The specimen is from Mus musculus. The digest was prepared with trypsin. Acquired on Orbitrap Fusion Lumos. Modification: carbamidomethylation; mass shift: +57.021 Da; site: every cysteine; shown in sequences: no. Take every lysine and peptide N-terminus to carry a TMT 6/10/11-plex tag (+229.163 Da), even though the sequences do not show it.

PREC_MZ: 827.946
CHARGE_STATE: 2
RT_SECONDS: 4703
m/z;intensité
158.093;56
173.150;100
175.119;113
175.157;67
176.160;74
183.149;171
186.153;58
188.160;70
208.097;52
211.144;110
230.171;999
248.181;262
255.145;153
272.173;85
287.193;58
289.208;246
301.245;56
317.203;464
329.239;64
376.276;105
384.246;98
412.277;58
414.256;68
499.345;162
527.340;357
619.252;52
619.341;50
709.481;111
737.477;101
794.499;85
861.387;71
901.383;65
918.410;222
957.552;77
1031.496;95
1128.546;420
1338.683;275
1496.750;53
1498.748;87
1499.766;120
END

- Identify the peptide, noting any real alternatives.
  SPLPIGPSSCASPR
Probability: 99%

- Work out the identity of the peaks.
  175.119 (y(1)), 272.173 (y(2)), 861.387 (y(8)), 918.410 (y(9)), 1031.496 (y(10)), 1128.546 (y(11)), 1338.683 (y(13)), 317.203 (b(1)), 414.256 (b(2)), 527.340 (b(3)), 737.477 (b(5)), 794.499 (b(6)), 158.093 (y(1)-NH3), 255.145 (y(2)-NH3), 901.383 (y(9)-NH3), 289.208 (a(1)), 499.345 (a(3)), 709.481 (a(5)), 183.149 (int. PL-CO), 211.144 (int. PL), 230.171 (cleaved tag)

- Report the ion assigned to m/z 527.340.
  The ion b(3) gives the peak at m/z 527.340; it corresponds to the first 3 residues (SPL), charge 1+.

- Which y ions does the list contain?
  y1, y2, y8, y9, y10, y11 and y13.